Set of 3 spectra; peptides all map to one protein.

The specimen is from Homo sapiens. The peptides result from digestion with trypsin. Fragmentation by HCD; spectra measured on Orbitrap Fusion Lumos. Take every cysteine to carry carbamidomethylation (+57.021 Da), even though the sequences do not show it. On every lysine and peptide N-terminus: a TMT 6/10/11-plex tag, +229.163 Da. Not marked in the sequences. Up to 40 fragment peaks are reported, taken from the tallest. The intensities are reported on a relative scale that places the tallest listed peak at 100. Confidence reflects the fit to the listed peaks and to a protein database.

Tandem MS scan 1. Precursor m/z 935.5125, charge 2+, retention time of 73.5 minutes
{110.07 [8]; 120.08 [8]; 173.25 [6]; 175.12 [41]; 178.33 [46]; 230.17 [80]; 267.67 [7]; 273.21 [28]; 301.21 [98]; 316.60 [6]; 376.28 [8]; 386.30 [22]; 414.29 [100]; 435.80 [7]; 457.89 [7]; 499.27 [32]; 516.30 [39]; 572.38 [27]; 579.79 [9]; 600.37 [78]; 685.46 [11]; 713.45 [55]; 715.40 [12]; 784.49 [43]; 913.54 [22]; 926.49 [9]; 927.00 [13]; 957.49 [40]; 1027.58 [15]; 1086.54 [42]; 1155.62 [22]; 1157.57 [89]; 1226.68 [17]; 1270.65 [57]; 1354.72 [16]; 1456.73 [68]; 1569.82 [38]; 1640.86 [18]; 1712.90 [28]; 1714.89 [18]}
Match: ALWLAENQAQPMLR
Estimated probability: 99%
Competing matches: none close
Ions assigned: 175.12 (y1), 516.30 (y4), 715.40 (y6), 957.49 (y8), 1086.54 (y9), 1157.57 (y10), 1270.65 (y11), 1456.73 (y12), 1569.82 (y13), 301.21 (b1), 414.29 (b2), 600.37 (b3), 713.45 (b4), 784.49 (b5), 913.54 (b6), 1027.58 (b7), 1155.62 (b8), 1226.68 (b9), 499.27 (y4-NH3), 273.21 (a1), 386.30 (a2), 572.38 (a3), 685.46 (a4), 927.00 (parent-NH3++), 230.17 (cleaved tag)

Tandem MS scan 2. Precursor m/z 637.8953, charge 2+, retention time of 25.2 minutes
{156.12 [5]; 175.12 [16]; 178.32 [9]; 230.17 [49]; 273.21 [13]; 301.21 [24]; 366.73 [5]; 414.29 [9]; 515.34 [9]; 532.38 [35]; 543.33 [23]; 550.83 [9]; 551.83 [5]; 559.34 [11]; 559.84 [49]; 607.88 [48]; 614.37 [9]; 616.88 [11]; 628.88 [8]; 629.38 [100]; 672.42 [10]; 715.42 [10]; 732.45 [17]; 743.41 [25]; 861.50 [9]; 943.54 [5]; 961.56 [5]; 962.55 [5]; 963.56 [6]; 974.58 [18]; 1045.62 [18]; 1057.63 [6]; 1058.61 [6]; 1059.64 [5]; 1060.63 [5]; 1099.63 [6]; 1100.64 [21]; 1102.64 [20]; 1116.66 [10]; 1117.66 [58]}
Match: ALEAEKR
Estimated probability: 99%
Competing matches: none close
Ions assigned: 175.12 (y1), 532.38 (y2), 732.45 (y4), 366.73 (y4++), 861.50 (y5), 974.58 (y6), 301.21 (b1), 414.29 (b2), 543.33 (b3), 614.37 (b4), 743.41 (b5), 715.42 (y4-NH3), 273.21 (a1), 628.88 (parent-H2O++), 629.38 (parent-NH3++), 230.17 (cleaved tag)

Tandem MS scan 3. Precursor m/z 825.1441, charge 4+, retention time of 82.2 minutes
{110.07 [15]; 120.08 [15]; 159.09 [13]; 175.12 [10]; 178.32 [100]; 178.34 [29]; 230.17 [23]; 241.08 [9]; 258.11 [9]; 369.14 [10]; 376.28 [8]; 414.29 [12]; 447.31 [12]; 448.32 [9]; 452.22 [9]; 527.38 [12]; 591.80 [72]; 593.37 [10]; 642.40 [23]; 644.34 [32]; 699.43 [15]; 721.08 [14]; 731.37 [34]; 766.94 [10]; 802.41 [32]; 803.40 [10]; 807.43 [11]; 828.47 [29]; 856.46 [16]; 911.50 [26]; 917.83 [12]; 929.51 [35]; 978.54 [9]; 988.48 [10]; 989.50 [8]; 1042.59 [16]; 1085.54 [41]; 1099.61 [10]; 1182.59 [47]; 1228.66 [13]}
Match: LALDGETLGEEEQEDEQPPWASPSPTSR
Estimated probability: 99%
Competing matches: none close
Ions assigned: 175.12 (y1), 644.34 (y6), 731.37 (y7), 802.41 (y8), 988.48 (y9), 1085.54 (y10), 1182.59 (y11), 591.80 (y11++), 414.29 (b2), 527.38 (b3), 642.40 (b4), 699.43 (b5), 828.47 (b6), 929.51 (b7), 1042.59 (b8), 1099.61 (b9), 1228.66 (b10), 911.50 (b7-H2O), 258.11 (int EQ), 159.09 (imm W), 230.17 (cleaved tag)

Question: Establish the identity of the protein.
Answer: Protein scribble homolog (SCRIB, Q14160).